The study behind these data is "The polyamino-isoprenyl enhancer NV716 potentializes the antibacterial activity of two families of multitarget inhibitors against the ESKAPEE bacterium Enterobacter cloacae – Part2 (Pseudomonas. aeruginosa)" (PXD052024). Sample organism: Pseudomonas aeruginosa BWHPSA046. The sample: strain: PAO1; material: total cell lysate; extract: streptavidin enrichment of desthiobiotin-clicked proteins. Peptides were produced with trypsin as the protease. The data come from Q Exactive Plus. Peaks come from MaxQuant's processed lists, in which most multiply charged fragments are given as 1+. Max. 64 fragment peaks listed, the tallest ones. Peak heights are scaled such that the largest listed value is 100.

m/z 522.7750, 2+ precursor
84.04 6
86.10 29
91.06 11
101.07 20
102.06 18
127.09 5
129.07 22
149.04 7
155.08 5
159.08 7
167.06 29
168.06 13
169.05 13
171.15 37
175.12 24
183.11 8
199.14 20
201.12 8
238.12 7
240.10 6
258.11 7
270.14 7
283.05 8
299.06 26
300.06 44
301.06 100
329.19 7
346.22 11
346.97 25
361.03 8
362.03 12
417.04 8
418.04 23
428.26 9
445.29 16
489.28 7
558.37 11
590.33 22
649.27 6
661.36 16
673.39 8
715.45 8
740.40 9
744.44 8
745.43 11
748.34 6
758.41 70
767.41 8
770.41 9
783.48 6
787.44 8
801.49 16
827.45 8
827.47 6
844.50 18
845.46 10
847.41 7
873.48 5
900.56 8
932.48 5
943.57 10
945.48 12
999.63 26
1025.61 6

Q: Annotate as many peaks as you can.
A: 84.04 (immonium E-H2O); 86.10 (immonium L/I); 101.07 (a2+); 102.06 (immonium E); 129.07 (b2+); 175.12 (y1+); 240.10 (b3-H2O+); 258.11 (b3+); 329.19 (y2-NH3+); 346.22 (y2+); 428.26 (y3-NH3+); 445.29 (y3+); 558.37 (y4+); 673.39 (y5+); 770.41 (y6-NH3+); 787.44 (y6+)

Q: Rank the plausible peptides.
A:
1. GAENDLVK[+43.0058]R (probable)

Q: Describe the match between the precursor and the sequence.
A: The theoretical value, m/z 522.7753, yields a relative error of -0.5 ppm.

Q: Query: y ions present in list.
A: y1, y2, y3, y4, y5 and y6.

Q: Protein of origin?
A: Glyceraldehyde-3-phosphate dehydrogenase-like protein (gap2, Q02PG5), residues 149 to 157.

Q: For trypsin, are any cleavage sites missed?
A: No missed sites.